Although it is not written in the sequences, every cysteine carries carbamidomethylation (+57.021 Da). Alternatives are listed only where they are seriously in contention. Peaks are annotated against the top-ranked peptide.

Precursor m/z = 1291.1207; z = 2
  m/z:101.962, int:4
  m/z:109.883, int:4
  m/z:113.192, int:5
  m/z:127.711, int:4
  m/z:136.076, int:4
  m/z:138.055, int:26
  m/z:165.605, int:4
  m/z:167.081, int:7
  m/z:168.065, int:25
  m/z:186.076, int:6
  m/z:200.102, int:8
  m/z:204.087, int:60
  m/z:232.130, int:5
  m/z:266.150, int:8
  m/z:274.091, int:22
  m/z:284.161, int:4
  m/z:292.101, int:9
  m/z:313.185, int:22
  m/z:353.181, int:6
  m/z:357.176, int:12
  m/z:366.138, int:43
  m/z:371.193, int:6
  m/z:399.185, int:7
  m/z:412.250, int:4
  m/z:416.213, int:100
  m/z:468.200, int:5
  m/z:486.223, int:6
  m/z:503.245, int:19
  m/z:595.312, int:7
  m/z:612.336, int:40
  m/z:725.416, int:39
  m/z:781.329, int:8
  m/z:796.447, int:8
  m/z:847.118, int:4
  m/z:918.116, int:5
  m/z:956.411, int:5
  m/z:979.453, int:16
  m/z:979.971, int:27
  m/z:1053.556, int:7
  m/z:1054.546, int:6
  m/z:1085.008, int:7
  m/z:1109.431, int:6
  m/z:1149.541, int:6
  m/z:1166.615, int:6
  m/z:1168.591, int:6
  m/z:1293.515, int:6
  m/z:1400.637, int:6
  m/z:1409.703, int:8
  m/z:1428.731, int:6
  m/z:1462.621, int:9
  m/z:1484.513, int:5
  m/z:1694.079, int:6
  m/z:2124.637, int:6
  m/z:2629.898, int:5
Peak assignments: 232.130: y2, 416.213: y4, 503.245: y5, 781.329: y7, 357.176: b3, 612.336: b6, 725.416: b7, 796.447: b8, 1053.556: b10, 1409.703: b13, 399.185: y4-NH3, 486.223: y5-NH3, 595.312: b6-NH3, 266.150: internal-PSV-H2O, 284.161: internal-PSV, 313.185: internal-QIA, 353.181: internal-EQI-H2O, 371.193: internal-EQI, 136.076: Y immonium
Interpretation: VEQIAAIAQELNELDYYDSPSVN (good, 90%)
Mods: none
Formula: C113H173N27O42
Theoretical neutral mass: 2580.2231 Da
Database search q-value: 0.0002
Protein match: Alpha-actinin-1 (ACTN1, P12814)
Residues: 451-473
Taxon: Homo sapiens
Precursor neutral mass: 2580.227 Da
Stretches of unproven order: V1-Q3, I4-A6, Q9-E10, L11-E13, L14-Y16, Y17-D18, P20-S21, V22-N23

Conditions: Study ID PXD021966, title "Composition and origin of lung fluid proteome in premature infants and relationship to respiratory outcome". The sample under study is from Homo sapiens. Tracheal aspirate supernatants and plasma reduced with DTT, alkylated with iodoacetamide, trypsin digested; label-free nanoUPLC (NanoAcquity) MS/MS on Q Exactive Plus; Protein Prospector quantitation. Sample conditions: material: tracheal aspirate; clinical group: intubated premature infant with lung injury. The peptides result from digestion with trypsin. Note that fragmentation was by HCD.